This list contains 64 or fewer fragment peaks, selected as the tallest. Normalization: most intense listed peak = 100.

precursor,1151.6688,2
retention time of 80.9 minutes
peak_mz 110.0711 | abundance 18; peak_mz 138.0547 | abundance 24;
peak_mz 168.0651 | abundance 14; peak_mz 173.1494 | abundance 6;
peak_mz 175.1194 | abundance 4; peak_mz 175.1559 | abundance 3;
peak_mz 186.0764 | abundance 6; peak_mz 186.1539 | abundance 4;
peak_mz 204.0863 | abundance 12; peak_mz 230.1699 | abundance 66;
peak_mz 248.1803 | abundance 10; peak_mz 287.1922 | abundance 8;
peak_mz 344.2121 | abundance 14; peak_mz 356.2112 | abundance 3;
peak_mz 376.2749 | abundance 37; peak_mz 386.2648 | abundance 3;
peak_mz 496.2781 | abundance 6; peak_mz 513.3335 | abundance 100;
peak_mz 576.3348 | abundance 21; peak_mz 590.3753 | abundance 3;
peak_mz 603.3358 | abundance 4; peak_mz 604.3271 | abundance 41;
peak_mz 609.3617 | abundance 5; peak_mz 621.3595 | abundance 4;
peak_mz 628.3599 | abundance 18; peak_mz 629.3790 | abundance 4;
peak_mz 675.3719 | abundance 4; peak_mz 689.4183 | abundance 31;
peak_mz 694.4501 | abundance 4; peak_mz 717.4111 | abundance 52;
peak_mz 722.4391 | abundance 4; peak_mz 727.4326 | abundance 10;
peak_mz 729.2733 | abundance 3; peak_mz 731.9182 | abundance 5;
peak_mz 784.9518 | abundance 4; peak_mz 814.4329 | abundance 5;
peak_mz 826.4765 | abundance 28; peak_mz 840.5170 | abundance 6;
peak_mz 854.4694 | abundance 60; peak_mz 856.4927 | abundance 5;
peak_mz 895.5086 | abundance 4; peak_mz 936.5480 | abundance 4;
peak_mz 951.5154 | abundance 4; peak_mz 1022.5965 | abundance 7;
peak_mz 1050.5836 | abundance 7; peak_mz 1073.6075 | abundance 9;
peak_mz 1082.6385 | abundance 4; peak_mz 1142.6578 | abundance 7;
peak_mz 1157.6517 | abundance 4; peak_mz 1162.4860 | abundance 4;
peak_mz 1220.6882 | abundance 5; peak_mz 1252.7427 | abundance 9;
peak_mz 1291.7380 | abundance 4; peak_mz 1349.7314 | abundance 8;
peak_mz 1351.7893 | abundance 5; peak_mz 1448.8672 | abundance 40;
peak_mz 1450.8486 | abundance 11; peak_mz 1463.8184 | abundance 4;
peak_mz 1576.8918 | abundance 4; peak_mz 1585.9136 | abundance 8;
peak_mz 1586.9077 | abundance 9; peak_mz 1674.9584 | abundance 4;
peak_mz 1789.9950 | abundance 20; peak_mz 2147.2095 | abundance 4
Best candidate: [TMT6plex]-GGPYLHPVGLELLVDHK[TMT6plex]
Estimated probability: 99%
PTMs: a TMT 6/10/11-plex tag on the N-terminus and a TMT 6/10/11-plex tag on K17 | Elemental formula: C102[13C]8H174N24[15N]2O27 | Theoretical neutral mass: 2301.3251 Da | Bond coverage: 14 of 16 | Neutral mass: 2301.323 Da | Residues whose order the peaks leave open: P3-Y4, G9-L10
Assignments:
* 110.0711 = immonium H
* 230.1699 = tag ion
* 287.1922 = b1
* 344.2121 = b2
* 376.2749 = y1
* 496.2781 = PVGLE internal
* 513.3335 = y2
* 576.3348 = a4
* 604.3271 = b4
* 609.3617 = PVGLEL internal
* 628.3599 = y3
* 675.3719 = b11 2+
* 689.4183 = a5
* 717.4111 = b5
* 727.4326 = y4
* 731.9182 = b12 2+
* 784.9518 = y12-NH3 2+
* 826.4765 = a6
* 840.5170 = y5
* 854.4694 = b6
* 895.5086 = b15 2+
* 951.5154 = b7
* 1022.5965 = a8
* 1050.5836 = b8
* 1082.6385 = y7
* 1142.6578 = precursor-H2O 2+
* 1220.6882 = b10
* 1252.7427 = y9
* 1349.7314 = b11
* 1351.7893 = y10
* 1448.8672 = y11
* 1585.9136 = y12
* 1586.9077 = y12 iso1
* 1674.9584 = b14
* 1789.9950 = b15

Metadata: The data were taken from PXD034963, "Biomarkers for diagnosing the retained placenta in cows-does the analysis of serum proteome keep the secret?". This sample is of Bos taurus origin. Sample conditions: material: serum; time: 12-24 h after calving; mixed groups: retained placenta and physiologic puerperium samples plus pooled internal standard. The digest was prepared with trypsin. Data acquired on Q Exactive.